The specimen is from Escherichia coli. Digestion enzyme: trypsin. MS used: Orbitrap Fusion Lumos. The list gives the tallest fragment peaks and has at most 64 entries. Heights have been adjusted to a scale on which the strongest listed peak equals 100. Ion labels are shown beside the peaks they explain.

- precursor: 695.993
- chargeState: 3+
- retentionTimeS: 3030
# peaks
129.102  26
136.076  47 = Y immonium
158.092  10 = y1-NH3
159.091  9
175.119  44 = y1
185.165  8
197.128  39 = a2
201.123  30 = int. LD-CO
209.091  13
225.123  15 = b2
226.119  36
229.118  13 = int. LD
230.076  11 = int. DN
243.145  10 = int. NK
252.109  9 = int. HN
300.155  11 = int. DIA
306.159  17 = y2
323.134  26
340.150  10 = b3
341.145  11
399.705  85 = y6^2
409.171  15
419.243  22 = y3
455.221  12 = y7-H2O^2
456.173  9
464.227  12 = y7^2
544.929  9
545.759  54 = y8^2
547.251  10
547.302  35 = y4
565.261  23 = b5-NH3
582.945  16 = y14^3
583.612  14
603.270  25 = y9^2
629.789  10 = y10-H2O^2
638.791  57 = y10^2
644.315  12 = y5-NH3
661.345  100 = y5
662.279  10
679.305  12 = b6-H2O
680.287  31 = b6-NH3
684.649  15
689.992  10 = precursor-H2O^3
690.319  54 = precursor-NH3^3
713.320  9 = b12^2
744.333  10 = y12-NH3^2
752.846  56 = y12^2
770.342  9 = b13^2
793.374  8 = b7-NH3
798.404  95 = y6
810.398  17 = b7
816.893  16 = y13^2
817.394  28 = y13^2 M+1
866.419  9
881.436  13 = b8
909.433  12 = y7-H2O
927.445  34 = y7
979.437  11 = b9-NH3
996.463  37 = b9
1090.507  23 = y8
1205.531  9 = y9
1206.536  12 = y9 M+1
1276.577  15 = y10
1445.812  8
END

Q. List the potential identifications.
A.
#1 [-17.0265]-QLDNKDIADYEHNQLMR [99%]